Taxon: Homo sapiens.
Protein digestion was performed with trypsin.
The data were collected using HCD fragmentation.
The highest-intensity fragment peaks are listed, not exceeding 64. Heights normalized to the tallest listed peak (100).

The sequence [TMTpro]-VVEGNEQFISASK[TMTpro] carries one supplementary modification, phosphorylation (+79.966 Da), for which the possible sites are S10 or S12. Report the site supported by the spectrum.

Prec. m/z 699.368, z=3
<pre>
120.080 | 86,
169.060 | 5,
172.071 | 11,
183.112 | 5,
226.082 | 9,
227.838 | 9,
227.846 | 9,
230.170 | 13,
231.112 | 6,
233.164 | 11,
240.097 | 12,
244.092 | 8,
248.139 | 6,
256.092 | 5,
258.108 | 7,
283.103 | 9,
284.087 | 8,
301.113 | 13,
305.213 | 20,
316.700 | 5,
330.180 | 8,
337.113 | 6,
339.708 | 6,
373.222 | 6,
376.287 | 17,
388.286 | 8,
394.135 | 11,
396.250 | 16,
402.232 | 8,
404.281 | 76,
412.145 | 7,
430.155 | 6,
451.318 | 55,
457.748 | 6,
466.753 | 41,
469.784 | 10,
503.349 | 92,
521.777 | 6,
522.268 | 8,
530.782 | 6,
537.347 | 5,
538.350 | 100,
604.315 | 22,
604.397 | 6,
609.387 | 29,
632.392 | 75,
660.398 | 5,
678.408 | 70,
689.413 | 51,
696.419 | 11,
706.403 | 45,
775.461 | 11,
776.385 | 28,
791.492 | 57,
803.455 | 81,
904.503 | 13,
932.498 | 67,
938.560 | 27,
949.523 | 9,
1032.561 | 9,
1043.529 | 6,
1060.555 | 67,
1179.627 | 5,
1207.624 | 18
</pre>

Compatible with y2 at 538.350 and y3 at 609.387: S10. Not compatible: S12. It sits on S10: [TMTpro]-VVEGNEQFIS[Phospho]ASK[TMTpro].

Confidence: 0.99
Peak identities: 451.318: y1, 538.350: y2, 609.387: y3, 776.385: y4, 404.281: b1, 503.349: b2, 632.392: b3, 689.413: b4, 803.455: b5, 932.498: b6, 1060.555: b7, 1207.624: b8, 678.408: y4-H3PO4, 339.708: y4-H3PO4(2+), 791.492: y5-H3PO4, 396.250: y5-H3PO4(2+), 938.560: y6-H3PO4, 469.784: y6-H3PO4(2+), 1043.529: b7-NH3, 376.287: a1, 604.397: a3, 775.461: a5, 904.503: a6, 1032.561: a7, 1179.627: a8, 172.071: GN internal, 226.082: NE-H2O internal, 240.097: EQ-H2O internal, 244.092: NE internal, 258.108: EQ internal, 283.103: EGN-H2O internal, 301.113: EGN internal, 430.155: EGNE internal, 120.080: imm F, 305.213: tag ion